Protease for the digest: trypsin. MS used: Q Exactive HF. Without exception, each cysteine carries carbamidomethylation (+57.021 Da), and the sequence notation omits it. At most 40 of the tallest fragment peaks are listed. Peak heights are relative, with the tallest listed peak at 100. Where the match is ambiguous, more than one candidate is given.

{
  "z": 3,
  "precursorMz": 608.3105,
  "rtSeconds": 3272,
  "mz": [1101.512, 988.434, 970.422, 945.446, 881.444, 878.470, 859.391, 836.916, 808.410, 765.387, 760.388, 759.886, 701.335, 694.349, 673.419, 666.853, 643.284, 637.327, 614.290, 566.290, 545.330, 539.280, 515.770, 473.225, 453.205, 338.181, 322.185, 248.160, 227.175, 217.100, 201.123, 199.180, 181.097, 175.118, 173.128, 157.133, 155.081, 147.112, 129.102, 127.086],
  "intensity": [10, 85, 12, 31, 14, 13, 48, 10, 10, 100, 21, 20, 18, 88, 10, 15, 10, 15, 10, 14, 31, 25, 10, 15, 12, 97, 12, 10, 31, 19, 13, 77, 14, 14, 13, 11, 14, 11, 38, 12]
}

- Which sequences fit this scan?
  1. M[Oxidation]PPYKGPSAIAGALDYR: 99%

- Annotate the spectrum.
  internal GP-CO at 127.086 | internal GP at 155.081 | y1 at 175.118 | b2-CH4SO at 181.097 | a2 at 217.100 | y2 at 338.181 | y3 at 453.205 | b9²⁺ at 473.225 | y4 at 566.290 | y5 at 637.327 | y6 at 694.349 | y7 at 765.387 | y8 at 878.470 | b9-CH4SO at 881.444 | b9 at 945.446
Looks chimeric with: LLEGTSYEFR, 2+, precursor 607.81. Ions: b2 at 227.175 | y2 at 322.185 | y4 at 614.290 | y7 at 859.391 | y8 at 988.434 | y9 at 1101.512